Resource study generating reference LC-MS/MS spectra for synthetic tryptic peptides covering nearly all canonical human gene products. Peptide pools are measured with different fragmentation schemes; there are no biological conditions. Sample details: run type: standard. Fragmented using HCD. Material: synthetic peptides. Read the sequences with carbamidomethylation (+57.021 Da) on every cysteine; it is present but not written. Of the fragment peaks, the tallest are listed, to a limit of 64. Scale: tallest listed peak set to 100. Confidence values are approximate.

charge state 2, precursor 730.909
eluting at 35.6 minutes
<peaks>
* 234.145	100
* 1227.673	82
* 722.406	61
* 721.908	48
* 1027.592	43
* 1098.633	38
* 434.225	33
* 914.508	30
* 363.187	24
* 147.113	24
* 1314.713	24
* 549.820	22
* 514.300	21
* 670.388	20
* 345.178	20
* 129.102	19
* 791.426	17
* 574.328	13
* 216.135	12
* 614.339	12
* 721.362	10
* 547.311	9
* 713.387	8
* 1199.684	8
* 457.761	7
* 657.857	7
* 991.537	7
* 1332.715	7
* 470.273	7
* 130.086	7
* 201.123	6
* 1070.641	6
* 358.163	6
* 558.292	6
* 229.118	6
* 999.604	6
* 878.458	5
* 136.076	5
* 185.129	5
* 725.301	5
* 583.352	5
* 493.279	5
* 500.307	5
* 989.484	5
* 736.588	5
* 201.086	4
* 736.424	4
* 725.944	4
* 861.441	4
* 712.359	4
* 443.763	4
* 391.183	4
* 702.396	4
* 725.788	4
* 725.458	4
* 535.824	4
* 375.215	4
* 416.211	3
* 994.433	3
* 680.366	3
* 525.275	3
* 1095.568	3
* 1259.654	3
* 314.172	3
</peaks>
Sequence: LAERLSPFLAESK
Probability correct: 99%
Modifications: none | Calculated monoisotopic mass: 1459.8035 Da | Observed mass: 1459.803 Da | Residues whose order the peaks leave open: L1-A2, P7-F8
Ions assigned: y1 147.113, y2 234.145, y3 363.187, y4 434.225, y5 547.311, y7 791.426, y8 878.458, y9 991.537, y10^2 574.328, b2 185.129, b3 314.172, b4 470.273, b5 583.352, b6 670.388, b8 914.508, b8^2 457.761, b9 1027.592, b9^2 514.300, b10 1098.633, b10^2 549.820, b11 1227.673, b11^2 614.339, b12 1314.713, b12^2 657.857, y1-H2O 129.102, y1-NH3 130.086, y2-H2O 216.135, y3-H2O 345.178, y4-H2O 416.211, y8-NH3 861.441, y11-NH3 1259.654, b7-H2O^2 375.215, a9 999.604, a10 1070.641, a11 1199.684, precursor-H2O^2 721.908, internal AE 201.086, internal LS 201.123, internal PFLAE 558.292, precursor-H2O^2 isotope 722.406